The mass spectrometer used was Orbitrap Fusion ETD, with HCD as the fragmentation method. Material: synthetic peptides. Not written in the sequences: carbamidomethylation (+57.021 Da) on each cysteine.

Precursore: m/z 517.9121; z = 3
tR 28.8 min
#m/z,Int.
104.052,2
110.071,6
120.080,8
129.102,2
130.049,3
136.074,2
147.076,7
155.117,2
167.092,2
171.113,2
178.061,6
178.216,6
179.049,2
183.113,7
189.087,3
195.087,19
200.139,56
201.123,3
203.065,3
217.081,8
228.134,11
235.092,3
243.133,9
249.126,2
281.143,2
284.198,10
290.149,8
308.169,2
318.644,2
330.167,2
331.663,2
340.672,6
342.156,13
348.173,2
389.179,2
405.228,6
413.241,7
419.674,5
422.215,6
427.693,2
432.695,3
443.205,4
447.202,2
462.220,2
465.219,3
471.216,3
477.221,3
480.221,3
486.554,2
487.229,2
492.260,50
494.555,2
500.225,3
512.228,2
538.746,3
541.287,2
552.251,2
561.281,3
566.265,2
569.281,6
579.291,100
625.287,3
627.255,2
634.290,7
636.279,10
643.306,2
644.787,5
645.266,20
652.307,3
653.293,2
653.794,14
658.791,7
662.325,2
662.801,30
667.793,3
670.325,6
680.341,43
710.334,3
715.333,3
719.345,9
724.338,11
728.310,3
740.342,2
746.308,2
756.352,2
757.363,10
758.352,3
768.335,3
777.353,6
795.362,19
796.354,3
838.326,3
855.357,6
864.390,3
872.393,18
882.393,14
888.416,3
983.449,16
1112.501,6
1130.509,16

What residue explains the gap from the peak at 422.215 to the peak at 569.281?
The step is 147.066; phenylalanine (F) has residue mass 147.068 and matches it.

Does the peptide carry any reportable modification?
None to report.

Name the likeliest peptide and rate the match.
  NLGHFTSDTSSRMV | high

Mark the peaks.
249.126 [y2] | 405.228 [y3] | 492.260 [y4] | 579.291 [y5] | 290.149 [y5^2] | 680.341 [y6] | 340.672 [y6^2] | 795.362 [y7] | 882.393 [y8] | 983.449 [y9] | 1130.509 [y10] | 634.290 [y11^2] | 662.801 [y12^2] | 719.345 [y13^2] | 228.134 [b2] | 422.215 [b4] | 569.281 [b5] | 670.325 [b6] | 757.363 [b7] | 872.393 [b8] | 487.229 [b9^2] | 652.307 [b12^2] | 561.281 [y5-H2O] | 281.143 [y5-H2O^2] | 662.325 [y6-H2O] | 331.663 [y6-H2O^2] | 777.353 [y7-H2O] | 389.179 [y7-H2O^2] | 864.390 [y8-H2O] | 432.695 [y8-H2O^2] | 1112.501 [y10-H2O] | 625.287 [y11-H2O^2] | 653.794 [y12-H2O^2] | 710.334 [y13-H2O^2] | 552.251 [b5-NH3] | 653.293 [b6-NH3] | 740.342 [b7-NH3] | 855.357 [b8-NH3] | 427.693 [b8-H2O^2] | 643.306 [b12-H2O^2] | 200.139 [a2] | 541.287 [a5] | 512.228 [p-NH3^3] | 167.092 [int GH-CO] | 171.113 [int LG] | 189.087 [int TS] | 195.087 [int GH] | 203.065 [int SD] | 217.081 [int DT] | 342.156 [int GHF] | 443.205 [int GHFT] | 104.052 [imm(M)] | 110.071 [imm(H)] | 120.080 [imm(F)]

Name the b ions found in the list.
b2, b4, b5, b6, b7, b8, b9 and b12.

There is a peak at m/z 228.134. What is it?
The ion b2 accounts for m/z 228.134: the first 2 residues (NL), charge 1+.

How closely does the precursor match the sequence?
m/z (calc) = 517.9122; error = -0.2 ppm.